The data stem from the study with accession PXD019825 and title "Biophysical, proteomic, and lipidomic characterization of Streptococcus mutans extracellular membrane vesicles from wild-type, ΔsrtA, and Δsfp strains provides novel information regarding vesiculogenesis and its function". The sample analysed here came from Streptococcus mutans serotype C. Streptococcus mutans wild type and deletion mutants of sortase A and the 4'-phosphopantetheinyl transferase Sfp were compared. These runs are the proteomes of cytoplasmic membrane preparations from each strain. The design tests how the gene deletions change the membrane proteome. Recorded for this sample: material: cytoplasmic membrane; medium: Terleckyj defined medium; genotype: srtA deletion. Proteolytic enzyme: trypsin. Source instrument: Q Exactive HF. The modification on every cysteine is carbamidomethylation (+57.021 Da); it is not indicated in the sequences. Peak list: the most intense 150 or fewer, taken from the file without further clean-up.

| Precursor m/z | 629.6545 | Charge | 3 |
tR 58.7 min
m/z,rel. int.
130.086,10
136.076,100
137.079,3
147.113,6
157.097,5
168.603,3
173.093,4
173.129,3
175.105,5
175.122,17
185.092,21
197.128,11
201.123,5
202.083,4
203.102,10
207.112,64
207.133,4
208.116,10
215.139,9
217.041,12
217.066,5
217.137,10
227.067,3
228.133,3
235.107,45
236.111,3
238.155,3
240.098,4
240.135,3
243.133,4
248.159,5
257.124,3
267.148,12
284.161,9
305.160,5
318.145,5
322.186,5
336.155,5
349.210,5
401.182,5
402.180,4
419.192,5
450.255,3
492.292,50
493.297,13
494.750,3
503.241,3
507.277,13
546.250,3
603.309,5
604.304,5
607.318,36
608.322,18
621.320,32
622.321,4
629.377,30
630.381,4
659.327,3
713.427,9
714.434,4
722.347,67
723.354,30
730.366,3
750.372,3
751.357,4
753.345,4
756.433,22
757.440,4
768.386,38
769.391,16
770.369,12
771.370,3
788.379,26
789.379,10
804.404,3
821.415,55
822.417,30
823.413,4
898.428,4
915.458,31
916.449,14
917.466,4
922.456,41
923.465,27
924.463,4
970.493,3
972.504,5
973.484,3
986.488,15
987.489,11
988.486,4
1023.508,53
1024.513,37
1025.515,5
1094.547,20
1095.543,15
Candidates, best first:
#1 EIKTNSDLAFFNGTTTK | almost certain
Chemical formula: C83H131N21O29
Theoretical neutral mass: 1885.9422 Da
Precursor error: -0.3 ppm
Bonds covered: 11 of 16
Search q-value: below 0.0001
Observed mass: 1885.942 Da
Stretches of unproven order: E1-I2, K3-D7
Annotation: 130.09 [y(1)-NH3] | 147.11 [y(1)] | 175.11 [y(3)(2+)] | 215.14 [a(2)] | 243.13 [b(2)] | 248.16 [y(2)] | 349.21 [y(3)] | 450.26 [y(4)] | 507.28 [y(5)] | 603.31 [y(6)-H2O] | 621.32 [y(6)] | 622.32 [y(6) isotope] | 750.37 [y(7)-H2O] | 751.36 [y(7)-NH3] | 768.39 [y(7)] | 769.39 [y(7) isotope] | 770.37 [b(7)-H2O] | 771.37 [b(7)-H2O isotope] | 788.38 [b(7)] | 789.38 [b(7) isotope] | 898.43 [y(8)-NH3] | 915.46 [y(8)] | 972.50 [b(9)] | 986.49 [y(9)] | 987.49 [y(9) isotope] | 988.49 [y(9) 2nd isotope]